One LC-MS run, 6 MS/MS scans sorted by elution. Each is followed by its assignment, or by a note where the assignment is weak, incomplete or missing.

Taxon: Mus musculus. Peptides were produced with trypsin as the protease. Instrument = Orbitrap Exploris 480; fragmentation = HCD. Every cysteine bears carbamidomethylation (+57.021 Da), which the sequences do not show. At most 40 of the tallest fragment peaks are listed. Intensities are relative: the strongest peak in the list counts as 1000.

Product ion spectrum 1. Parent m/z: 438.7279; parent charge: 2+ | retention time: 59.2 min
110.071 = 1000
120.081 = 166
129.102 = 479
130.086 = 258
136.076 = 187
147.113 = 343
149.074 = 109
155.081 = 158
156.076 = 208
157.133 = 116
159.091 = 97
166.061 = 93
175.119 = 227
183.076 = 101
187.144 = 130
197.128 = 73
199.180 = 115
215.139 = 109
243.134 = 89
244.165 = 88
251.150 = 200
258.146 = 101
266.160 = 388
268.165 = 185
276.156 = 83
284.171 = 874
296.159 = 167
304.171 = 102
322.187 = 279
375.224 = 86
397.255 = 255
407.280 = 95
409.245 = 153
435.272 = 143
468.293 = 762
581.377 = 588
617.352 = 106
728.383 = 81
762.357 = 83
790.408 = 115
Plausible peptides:
- MQLEVEK | probable
Calculated monoisotopic mass: 875.4423 Da
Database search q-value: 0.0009
Taxon: Mus musculus
Neutral mass: 875.441 Da
Explained peaks:
110.071 = 1000 <?>
120.081 = 166 <?>
129.102 = 479 <y1-H2O>
130.086 = 258 <y1-NH3>
136.076 = 187 <?>
147.113 = 343 <y1>
149.074 = 109 <?>
155.081 = 158 <?>
156.076 = 208 <?>
157.133 = 116 <?>
159.091 = 97 <?>
166.061 = 93 <?>
175.119 = 227 <?>
183.076 = 101 <?>
187.144 = 130 <?>
197.128 = 73 <?>
199.180 = 115 <?>
215.139 = 109 <?>
243.134 = 89 <?>
244.165 = 88 <?>
251.150 = 200 <?>
258.146 = 101 <y2-H2O>
266.160 = 388 <?>
268.165 = 185 <?>
276.156 = 83 <y2>
284.171 = 874 <?>
296.159 = 167 <?>
304.171 = 102 <?>
322.187 = 279 <?>
375.224 = 86 <y3>
397.255 = 255 <?>
407.280 = 95 <?>
409.245 = 153 <?>
435.272 = 143 <?>
468.293 = 762 <?>
581.377 = 588 <?>
617.352 = 106 <y5>
728.383 = 81 <y6-NH3>
762.357 = 83 <?>
790.408 = 115 <?>

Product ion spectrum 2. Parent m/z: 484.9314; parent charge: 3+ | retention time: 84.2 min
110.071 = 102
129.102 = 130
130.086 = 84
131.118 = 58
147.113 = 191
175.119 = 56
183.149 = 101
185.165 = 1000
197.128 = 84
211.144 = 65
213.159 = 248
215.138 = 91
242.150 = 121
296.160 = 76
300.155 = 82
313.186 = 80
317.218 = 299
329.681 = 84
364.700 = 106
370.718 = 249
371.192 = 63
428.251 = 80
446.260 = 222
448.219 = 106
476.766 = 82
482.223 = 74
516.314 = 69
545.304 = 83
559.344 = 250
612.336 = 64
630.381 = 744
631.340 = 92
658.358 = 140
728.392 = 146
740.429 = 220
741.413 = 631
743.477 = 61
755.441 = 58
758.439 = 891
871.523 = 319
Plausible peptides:
- DTENIHGATLLLR | uncertain
- GLETIHLENEGLK | outside chance
The fragments do not clearly separate these candidates.
Neutral mass: 1451.772 Da
Explained peaks (first sequence):
110.071 = 102 <imm H>
129.102 = 130 <?>
130.086 = 84 <?>
131.118 = 58 <?>
147.113 = 191 <?>
175.119 = 56 <y1>
183.149 = 101 <?>
185.165 = 1000 <?>
197.128 = 84 <?>
211.144 = 65 <?>
213.159 = 248 <?>
215.138 = 91 <?>
242.150 = 121 <?>
296.160 = 76 <?>
300.155 = 82 <?>
313.186 = 80 <?>
317.218 = 299 <?>
329.681 = 84 <?>
364.700 = 106 <?>
370.718 = 249 <?>
371.192 = 63 <?>
428.251 = 80 <?>
446.260 = 222 <?>
448.219 = 106 <?>
476.766 = 82 <?>
482.223 = 74 <?>
516.314 = 69 <?>
545.304 = 83 <?>
559.344 = 250 <?>
612.336 = 64 <?>
630.381 = 744 <?>
631.340 = 92 <?>
658.358 = 140 <?>
728.392 = 146 <?>
740.429 = 220 <?>
741.413 = 631 <?>
743.477 = 61 <y7>
755.441 = 58 <?>
758.439 = 891 <?>
871.523 = 319 <?>

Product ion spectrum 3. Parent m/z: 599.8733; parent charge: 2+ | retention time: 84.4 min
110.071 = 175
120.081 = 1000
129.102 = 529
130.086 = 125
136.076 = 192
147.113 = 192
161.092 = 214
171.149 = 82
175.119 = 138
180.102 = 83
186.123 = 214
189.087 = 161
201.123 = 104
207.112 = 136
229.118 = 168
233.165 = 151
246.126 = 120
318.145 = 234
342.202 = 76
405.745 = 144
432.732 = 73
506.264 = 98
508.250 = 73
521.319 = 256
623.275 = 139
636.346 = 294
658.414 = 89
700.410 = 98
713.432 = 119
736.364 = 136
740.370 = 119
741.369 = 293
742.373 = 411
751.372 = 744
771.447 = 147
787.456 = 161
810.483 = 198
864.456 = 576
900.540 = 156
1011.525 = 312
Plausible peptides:
- IGKIEGLEVLK | probable
Calculated monoisotopic mass: 1197.7333 Da
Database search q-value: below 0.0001
Taxon: Mus musculus
Neutral mass: 1197.732 Da
Explained peaks:
110.071 = 175 <?>
120.081 = 1000 <?>
129.102 = 529 <y1-H2O>
130.086 = 125 <y1-NH3>
136.076 = 192 <?>
147.113 = 192 <y1>
161.092 = 214 <?>
171.149 = 82 <?>
175.119 = 138 <?>
180.102 = 83 <?>
186.123 = 214 <?>
189.087 = 161 <?>
201.123 = 104 <?>
207.112 = 136 <?>
229.118 = 168 <?>
233.165 = 151 <?>
246.126 = 120 <?>
318.145 = 234 <?>
342.202 = 76 <?>
405.745 = 144 <?>
432.732 = 73 <?>
506.264 = 98 <?>
508.250 = 73 <?>
521.319 = 256 <?>
623.275 = 139 <?>
636.346 = 294 <?>
658.414 = 89 <y6>
700.410 = 98 <?>
713.432 = 119 <?>
736.364 = 136 <?>
740.370 = 119 <?>
741.369 = 293 <?>
742.373 = 411 <?>
751.372 = 744 <?>
771.447 = 147 <?>
787.456 = 161 <y7>
810.483 = 198 <?>
864.456 = 576 <?>
900.540 = 156 <y8>
1011.525 = 312 <?>

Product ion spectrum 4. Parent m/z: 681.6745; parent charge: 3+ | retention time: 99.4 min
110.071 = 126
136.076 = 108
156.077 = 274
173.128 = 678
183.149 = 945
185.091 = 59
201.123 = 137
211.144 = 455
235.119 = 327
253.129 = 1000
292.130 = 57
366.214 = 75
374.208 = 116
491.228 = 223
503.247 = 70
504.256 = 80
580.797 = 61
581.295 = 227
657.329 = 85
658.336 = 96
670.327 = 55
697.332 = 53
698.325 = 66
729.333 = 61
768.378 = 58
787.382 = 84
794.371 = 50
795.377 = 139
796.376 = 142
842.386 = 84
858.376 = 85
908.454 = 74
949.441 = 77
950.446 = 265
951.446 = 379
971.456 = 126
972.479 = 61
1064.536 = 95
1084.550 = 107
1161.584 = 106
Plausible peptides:
- QTETSLEAVLLETHPCSK | probable
Calculated monoisotopic mass: 2041.9990 Da
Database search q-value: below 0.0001
Taxon: Mus musculus
Neutral mass: 2042.002 Da
Explained peaks:
110.071 = 126 <imm H>
136.076 = 108 <?>
156.077 = 274 <?>
173.128 = 678 <?>
183.149 = 945 <?>
185.091 = 59 <?>
201.123 = 137 <?>
211.144 = 455 <?>
235.119 = 327 <?>
253.129 = 1000 <?>
292.130 = 57 <?>
366.214 = 75 <?>
374.208 = 116 <?>
491.228 = 223 <y4>
503.247 = 70 <?>
504.256 = 80 <?>
580.797 = 61 <?>
581.295 = 227 <?>
657.329 = 85 <?>
658.336 = 96 <?>
670.327 = 55 <?>
697.332 = 53 <?>
698.325 = 66 <?>
729.333 = 61 <y6>
768.378 = 58 <b14-NH3++>
787.382 = 84 <?>
794.371 = 50 <?>
795.377 = 139 <?>
796.376 = 142 <?>
842.386 = 84 <b8-H2O>
858.376 = 85 <y7>
908.454 = 74 <?>
949.441 = 77 <?>
950.446 = 265 <?>
951.446 = 379 <?>
971.456 = 126 <y8>
972.479 = 61 <?>
1064.536 = 95 <?>
1084.550 = 107 <y9>
1161.584 = 106 <?>

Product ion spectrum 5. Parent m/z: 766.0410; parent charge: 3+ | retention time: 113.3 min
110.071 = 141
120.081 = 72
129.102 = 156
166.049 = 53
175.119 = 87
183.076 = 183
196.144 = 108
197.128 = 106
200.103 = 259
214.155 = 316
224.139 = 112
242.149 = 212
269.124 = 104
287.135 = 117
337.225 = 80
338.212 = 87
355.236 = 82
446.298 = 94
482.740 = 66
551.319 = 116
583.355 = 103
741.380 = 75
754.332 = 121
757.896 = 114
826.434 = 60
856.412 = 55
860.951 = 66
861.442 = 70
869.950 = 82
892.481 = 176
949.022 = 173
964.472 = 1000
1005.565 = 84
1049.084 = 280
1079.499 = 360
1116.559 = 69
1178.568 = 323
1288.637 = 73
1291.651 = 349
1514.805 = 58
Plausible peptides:
- KYDVDTLDMVFLDHWKDR | uncertain
Neutral mass: 2295.101 Da
Explained peaks:
110.071 = 141 <imm H>
120.081 = 72 <imm F>
129.102 = 156 <?>
166.049 = 53 <?>
175.119 = 87 <y1>
183.076 = 183 <?>
196.144 = 108 <?>
197.128 = 106 <?>
200.103 = 259 <?>
214.155 = 316 <?>
224.139 = 112 <?>
242.149 = 212 <?>
269.124 = 104 <?>
287.135 = 117 <?>
337.225 = 80 <?>
338.212 = 87 <?>
355.236 = 82 <?>
446.298 = 94 <?>
482.740 = 66 <?>
551.319 = 116 <?>
583.355 = 103 <?>
741.380 = 75 <y5>
754.332 = 121 <?>
757.896 = 114 <?>
826.434 = 60 <?>
856.412 = 55 <y6>
860.951 = 66 <?>
861.442 = 70 <?>
869.950 = 82 <?>
892.481 = 176 <?>
949.022 = 173 <?>
964.472 = 1000 <?>
1005.565 = 84 <?>
1049.084 = 280 <?>
1079.499 = 360 <?>
1116.559 = 69 <y8>
1178.568 = 323 <?>
1288.637 = 73 <?>
1291.651 = 349 <?>
1514.805 = 58 <?>
Likely co-fragmented peptide: QIIVDPLSFSEER (2+), giving b2 242.149, b3 355.236, y6 754.332, y8 964.472, y9 1079.499, y10 1178.568, y11 1291.651

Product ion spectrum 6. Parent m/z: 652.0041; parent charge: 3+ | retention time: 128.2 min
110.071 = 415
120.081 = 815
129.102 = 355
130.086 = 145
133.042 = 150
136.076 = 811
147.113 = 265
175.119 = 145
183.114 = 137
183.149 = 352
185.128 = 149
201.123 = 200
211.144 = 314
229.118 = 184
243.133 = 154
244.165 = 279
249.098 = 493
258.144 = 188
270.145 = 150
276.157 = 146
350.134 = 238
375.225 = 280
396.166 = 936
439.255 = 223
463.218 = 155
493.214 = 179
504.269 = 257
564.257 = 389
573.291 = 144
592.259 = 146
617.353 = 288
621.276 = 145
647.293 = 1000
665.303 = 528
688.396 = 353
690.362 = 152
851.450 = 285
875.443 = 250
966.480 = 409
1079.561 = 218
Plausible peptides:
- [Gln->pyro-Glu]-QHFPATPLLDYALEVEK | secure
Calculated monoisotopic mass: 1952.9884 Da
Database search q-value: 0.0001
Taxon: Mus musculus
Neutral mass: 1952.990 Da
Explained peaks:
110.071 = 415 <imm H>
120.081 = 815 <imm F>
129.102 = 355 <y1-H2O>
130.086 = 145 <y1-NH3>
133.042 = 150 <?>
136.076 = 811 <imm Y>
147.113 = 265 <y1>
175.119 = 145 <?>
183.114 = 137 <?>
183.149 = 352 <internal-PL-CO>
185.128 = 149 <internal-AL>
201.123 = 200 <internal-LD-CO>
211.144 = 314 <internal-PL>
229.118 = 184 <internal-LD>
243.133 = 154 <internal-LE>
244.165 = 279 <?>
249.098 = 493 <b2>
258.144 = 188 <y2-H2O>
270.145 = 150 <internal-PAT>
276.157 = 146 <y2>
350.134 = 238 <internal-DYA>
375.225 = 280 <y3>
396.166 = 936 <b3>
439.255 = 223 <internal-PLLD>
463.218 = 155 <internal-LDYA>
493.214 = 179 <b4>
504.269 = 257 <y4>
564.257 = 389 <b5>
573.291 = 144 <?>
592.259 = 146 <?>
617.353 = 288 <y5>
621.276 = 145 <?>
647.293 = 1000 <b6-H2O>
665.303 = 528 <b6>
688.396 = 353 <y6>
690.362 = 152 <?>
851.450 = 285 <y7>
875.443 = 250 <b8>
966.480 = 409 <y8>
1079.561 = 218 <y9>